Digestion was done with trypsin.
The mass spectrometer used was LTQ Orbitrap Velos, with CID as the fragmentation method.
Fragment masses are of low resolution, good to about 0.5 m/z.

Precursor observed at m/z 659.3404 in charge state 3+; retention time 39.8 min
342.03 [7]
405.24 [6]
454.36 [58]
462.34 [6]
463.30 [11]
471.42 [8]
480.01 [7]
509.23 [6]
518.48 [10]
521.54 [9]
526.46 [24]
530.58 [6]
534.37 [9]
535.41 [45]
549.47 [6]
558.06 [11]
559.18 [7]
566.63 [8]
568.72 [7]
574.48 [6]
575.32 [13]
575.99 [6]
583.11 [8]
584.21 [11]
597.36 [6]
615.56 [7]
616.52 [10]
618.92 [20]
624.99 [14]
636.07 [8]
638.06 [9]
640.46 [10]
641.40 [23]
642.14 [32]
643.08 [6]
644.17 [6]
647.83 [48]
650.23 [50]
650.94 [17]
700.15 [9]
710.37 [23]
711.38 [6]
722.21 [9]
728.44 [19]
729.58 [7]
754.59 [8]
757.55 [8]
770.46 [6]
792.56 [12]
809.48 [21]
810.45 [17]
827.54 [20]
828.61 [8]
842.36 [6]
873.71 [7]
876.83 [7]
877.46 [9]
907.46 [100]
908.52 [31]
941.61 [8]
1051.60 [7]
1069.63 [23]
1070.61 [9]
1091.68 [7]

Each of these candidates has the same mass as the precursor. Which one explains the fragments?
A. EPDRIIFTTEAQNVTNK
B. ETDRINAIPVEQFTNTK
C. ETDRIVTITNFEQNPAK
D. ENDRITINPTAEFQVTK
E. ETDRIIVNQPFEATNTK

E, peptide ETDRIIVNQPFEATNTK. The b and y ions that match come to 2 for A, 5 for B, 3 for C, 4 for D and 20 for E.

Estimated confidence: very strong, 99%
Fragment ions: y4 = 463.30, y5 = 534.37, y8 = 907.46, y8^2 = 454.36, y9^2 = 518.48, y11^2 = 624.99, y15^2 = 873.71, b6 = 728.44, b7 = 827.54, b8 = 941.61, b8^2 = 471.42, b9 = 1069.63, b9^2 = 535.41, b10^2 = 584.21, b12^2 = 722.21, b13^2 = 757.55, b5-18 = 597.36, b6-18 = 710.37, b7-18 = 809.48, b8-18^2 = 462.34, b9-18 = 1051.60, b9-18^2 = 526.46, b6 isotope = 729.58, b7 isotope = 828.61, y8 isotope = 908.52, b9 isotope = 1070.61